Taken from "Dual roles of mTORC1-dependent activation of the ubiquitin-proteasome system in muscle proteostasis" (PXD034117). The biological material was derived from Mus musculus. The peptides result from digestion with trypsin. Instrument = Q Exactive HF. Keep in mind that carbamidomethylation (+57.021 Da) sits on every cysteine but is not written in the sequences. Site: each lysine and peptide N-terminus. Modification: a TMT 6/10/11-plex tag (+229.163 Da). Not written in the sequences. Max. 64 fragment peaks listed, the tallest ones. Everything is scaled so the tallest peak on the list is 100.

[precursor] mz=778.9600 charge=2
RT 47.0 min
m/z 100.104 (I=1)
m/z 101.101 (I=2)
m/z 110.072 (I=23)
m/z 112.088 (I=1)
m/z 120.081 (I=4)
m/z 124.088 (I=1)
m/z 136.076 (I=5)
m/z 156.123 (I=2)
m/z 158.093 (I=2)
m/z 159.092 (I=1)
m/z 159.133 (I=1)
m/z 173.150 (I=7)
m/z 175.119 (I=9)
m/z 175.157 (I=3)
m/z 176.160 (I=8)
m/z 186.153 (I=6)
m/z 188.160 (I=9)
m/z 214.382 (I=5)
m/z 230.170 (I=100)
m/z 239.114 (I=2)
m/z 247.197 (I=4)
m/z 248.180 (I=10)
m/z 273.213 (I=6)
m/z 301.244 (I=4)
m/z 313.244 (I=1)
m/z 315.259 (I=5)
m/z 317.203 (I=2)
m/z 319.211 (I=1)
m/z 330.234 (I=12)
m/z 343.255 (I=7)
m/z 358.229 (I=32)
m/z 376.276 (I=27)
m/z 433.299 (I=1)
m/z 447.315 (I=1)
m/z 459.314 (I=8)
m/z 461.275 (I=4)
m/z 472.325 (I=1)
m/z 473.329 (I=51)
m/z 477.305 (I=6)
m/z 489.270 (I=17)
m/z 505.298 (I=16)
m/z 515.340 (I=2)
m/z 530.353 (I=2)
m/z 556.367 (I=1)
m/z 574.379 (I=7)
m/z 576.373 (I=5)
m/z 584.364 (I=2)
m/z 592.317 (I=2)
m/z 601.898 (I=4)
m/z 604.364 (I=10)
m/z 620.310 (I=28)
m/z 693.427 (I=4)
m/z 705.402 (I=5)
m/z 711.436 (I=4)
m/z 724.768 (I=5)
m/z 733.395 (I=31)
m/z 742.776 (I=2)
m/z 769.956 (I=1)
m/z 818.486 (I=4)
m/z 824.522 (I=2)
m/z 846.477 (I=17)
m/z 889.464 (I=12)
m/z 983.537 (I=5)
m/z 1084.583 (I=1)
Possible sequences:
1. QMMLIHTPK (99%)
Formula: C64[13C]8H123N15[15N]2O16S2; Precursor error: +4.5 ppm; Intensity explained: 67%; Precursor neutral mass: 1555.905 Da; Order not fixed by the main ion series: none
Identified fragments:
ion	m/z
y1 +K	376.276
y2 +P	473.329
y3 +T	574.379
y4 +H	711.436
y5 +I	824.522
b1 +Q	358.229
b2 +M	489.270
b3 +M	620.310
b4 +L	733.395
b5 +I	846.477
b6 +H	983.537
b7 +T	1084.583
y3-H2O	556.367
y4-H2O	693.427
a1	330.234
a2	461.275
a3	592.317
a4	705.402
a5	818.486
p-H2O++	769.956
int. HT	239.114
imm(H)	110.072
cleaved tag	230.170